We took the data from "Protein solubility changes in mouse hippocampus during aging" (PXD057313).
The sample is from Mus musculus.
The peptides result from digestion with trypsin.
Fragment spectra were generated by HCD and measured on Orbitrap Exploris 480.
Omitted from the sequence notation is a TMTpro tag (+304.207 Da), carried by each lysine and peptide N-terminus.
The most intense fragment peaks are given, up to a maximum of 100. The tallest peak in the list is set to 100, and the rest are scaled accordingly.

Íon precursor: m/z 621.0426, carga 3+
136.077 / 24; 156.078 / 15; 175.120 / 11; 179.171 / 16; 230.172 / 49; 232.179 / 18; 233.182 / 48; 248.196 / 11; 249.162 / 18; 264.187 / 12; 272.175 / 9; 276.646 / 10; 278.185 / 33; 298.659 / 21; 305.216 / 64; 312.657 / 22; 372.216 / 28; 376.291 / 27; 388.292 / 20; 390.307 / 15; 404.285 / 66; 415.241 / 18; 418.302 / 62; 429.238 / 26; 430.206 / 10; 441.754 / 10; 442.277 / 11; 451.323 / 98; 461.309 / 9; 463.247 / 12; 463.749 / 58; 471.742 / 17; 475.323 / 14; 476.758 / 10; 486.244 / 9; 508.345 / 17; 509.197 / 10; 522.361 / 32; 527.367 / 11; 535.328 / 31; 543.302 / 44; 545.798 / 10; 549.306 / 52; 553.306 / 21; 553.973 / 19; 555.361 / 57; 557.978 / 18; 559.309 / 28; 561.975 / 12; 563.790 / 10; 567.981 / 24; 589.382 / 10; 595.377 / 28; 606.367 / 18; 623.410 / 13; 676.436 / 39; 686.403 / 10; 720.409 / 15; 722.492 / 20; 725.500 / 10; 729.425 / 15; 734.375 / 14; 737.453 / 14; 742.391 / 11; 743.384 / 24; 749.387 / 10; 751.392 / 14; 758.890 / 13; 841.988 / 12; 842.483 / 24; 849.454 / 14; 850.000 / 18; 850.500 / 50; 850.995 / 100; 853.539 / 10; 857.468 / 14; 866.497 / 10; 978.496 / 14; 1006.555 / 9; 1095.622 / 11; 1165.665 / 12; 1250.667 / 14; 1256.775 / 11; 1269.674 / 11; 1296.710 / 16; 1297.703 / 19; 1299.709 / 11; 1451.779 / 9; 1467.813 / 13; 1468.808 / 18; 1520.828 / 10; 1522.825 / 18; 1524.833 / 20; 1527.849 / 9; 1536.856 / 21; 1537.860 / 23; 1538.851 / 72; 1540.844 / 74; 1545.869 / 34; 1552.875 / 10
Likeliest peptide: VMANEEKK
Confidence: fairly high, 90%
Other contenders: n/a
Modified residues: only the fixed ones
Elemental formula: C63[13C]21H144N14[15N]6O23S
Theoretical neutral mass: 1860.0961 Da
Cleavages seen: 7 of 7
Stretches of unproven order: none
Peak labels:
305.216	whole tag
376.291	a1
404.285	b1
451.323	y1
535.328	b2
606.367	b3
720.409	b4
729.425	y7(2+)
849.454	b5
978.496	b6